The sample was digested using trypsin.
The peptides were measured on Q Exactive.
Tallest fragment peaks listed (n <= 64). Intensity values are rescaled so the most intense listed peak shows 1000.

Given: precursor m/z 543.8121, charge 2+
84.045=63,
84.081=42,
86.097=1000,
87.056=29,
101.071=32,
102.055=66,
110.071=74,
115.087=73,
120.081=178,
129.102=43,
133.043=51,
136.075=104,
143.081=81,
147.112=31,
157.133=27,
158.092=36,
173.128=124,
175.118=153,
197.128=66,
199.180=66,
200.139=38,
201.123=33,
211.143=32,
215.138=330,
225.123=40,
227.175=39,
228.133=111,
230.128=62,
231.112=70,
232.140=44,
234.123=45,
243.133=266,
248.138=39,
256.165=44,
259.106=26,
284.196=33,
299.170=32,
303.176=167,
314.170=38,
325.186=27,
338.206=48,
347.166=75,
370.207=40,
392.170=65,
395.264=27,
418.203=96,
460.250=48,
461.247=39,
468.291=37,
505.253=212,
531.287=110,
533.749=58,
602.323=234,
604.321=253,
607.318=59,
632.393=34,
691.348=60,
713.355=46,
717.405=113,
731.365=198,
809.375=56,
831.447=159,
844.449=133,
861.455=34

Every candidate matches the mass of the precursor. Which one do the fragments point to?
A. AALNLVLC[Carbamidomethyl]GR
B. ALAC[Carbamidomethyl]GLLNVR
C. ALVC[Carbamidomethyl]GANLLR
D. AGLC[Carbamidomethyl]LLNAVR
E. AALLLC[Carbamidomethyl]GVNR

The peptide is AALNLVLC[Carbamidomethyl]GR (A). Matching the b and y ions to the spectrum gives 10 for A, 3 for B, 2 for C, 1 for D and 4 for E.

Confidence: 90%
Peak identities:
86.097,immonium L/I
604.321,y5
505.253,y4
831.447,y7
175.118,y1
717.405,y6
143.081,b2
115.087,a2
392.170,y3
133.043,immonium C(cam)
232.140,y2
256.165,b3
370.207,b4
158.092,y1-NH3
299.170,internal-ALN
87.056,immonium N
Likely co-fragmented peptide: ELLEALDAGR (2+, m/z 543.79): b2 243.133, y3 303.176, y4 418.203, y5 531.287, y6 602.323, y7 731.365, y8 844.449